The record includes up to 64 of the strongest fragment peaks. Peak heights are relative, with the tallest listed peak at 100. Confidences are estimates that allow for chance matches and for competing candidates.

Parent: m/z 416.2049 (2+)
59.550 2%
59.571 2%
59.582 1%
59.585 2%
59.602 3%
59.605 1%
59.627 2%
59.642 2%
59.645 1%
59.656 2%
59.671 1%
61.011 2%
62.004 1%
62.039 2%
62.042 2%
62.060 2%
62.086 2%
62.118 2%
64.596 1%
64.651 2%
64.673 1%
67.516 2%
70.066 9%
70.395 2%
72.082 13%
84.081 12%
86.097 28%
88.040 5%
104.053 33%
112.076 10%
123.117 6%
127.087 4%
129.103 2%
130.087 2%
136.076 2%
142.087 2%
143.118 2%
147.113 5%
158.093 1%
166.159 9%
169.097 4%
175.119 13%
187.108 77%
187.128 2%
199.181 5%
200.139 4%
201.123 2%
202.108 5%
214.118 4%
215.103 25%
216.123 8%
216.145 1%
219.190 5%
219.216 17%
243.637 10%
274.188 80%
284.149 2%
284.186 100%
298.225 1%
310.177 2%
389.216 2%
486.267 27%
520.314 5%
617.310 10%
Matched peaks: immonium P at 70.066 | immonium V at 72.082 | a1 at 88.040 | immonium M at 104.053 | y1-NH3 at 158.093 | y1 at 175.119 | a2 at 187.108 | b2 at 215.103 | y4++ at 243.637 | y2 at 274.188 | y3 at 389.216 | y4 at 486.267 | y5 at 617.310
Proposed peptide: DVMPDVR
How sure: 98%
Precursor mass error: -0.5 ppm | Explained intensity: 51% | Backbone bonds with an ion: 5 of 6 | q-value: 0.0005 | Species: Drosophila melanogaster | Neutral mass: 830.395 Da | Order not shown by the fragments: D1-V2

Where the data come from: Sample: Drosophila melanogaster. Conditions of this sample: material: flight muscle. Digest: trypsin. Fragmentation was carried out by HCD, with Q Exactive HF as the instrument.